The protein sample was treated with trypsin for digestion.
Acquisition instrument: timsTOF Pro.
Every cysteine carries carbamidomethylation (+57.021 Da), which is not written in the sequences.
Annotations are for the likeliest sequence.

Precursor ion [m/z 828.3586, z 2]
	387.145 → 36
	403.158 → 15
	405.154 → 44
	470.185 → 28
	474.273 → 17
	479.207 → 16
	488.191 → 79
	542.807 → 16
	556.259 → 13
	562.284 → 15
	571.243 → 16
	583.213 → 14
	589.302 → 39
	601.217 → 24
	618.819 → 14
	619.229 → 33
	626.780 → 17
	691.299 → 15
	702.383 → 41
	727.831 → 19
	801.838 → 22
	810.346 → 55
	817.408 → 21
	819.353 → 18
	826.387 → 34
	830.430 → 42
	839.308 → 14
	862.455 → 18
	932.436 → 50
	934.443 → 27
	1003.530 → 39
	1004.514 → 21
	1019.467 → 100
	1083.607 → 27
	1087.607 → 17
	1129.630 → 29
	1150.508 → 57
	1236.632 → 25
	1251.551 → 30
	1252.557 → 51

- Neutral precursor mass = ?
  By the relation M = (m/z − 1.00728) × 2, M is 1654.703 Da.

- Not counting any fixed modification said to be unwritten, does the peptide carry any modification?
  Nope.

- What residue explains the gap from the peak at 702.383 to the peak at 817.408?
  Gap 115.025: aspartate (D), residue mass 115.027.

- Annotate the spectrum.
    474.273 y3
  589.302 y4
  702.383 y5
  817.408 y6
  932.436 y7
  1019.467 y8
  1150.508 y9
  1251.551 y10
  405.154 b4
  839.308 b8
  387.145 b4-18
  488.191 b5-18
  619.229 b6-18
  819.353 precursor-18(2+)

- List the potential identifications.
  SDTTTMSDDIDWLR
Probability: 0.99

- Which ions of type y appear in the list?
  y3, y4, y5, y6, y7, y8, y9 and y10.

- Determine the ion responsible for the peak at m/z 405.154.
  The ion b4 gives the peak at m/z 405.154; it corresponds to the first 4 residues (SDTT), charge 1+.